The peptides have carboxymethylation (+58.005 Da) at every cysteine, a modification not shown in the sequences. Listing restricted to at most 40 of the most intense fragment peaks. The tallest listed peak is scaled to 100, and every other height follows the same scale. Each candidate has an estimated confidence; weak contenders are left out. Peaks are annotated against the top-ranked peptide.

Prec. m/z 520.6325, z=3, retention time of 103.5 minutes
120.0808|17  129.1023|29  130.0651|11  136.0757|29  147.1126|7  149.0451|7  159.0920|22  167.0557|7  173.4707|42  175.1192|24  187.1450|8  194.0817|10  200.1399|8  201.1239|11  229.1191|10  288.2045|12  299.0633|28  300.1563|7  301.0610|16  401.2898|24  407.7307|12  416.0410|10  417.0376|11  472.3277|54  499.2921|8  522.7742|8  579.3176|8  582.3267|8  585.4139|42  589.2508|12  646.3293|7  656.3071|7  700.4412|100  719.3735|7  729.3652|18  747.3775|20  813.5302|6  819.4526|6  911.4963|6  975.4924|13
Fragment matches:
- y1, 175.12
- y2, 288.20
- y3, 401.29
- y4, 472.33
- y5, 585.41
- y6, 700.44
- y7, 813.53
- b2, 200.14
- b5, 499.29
- b6, 646.33
- b7, 747.38
- b9, 975.49
- b6-CH4SO, 582.33
- b7-H2O, 729.37
- b9-CH4SO, 911.50
- VE-CO internal, 201.12
- VE internal, 229.12
- VEA internal, 300.16
First choice: AKVEAM[Oxidation]TLDLALLR
Est. probability: 0.99
Chemical formula: C68H122N18O21S | Error: +0.3 ppm | Share of listed intensity explained: 55% | From protein: WW domain-containing oxidoreductase (WWOX, Q9NZC7) | Protein positions: 175-188 | Organism: Homo sapiens

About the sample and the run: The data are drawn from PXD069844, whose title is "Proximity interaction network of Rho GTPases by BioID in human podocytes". Derived from Homo sapiens. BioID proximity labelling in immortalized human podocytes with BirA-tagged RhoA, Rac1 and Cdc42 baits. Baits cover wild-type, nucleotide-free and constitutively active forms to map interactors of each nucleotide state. Sample details: material: immortalized podocytes, streptavidin pulldown; treatment: BioID bait Rac1; genotype: wild type. Protein digestion was performed with trypsin. The peptides were measured on Orbitrap Fusion.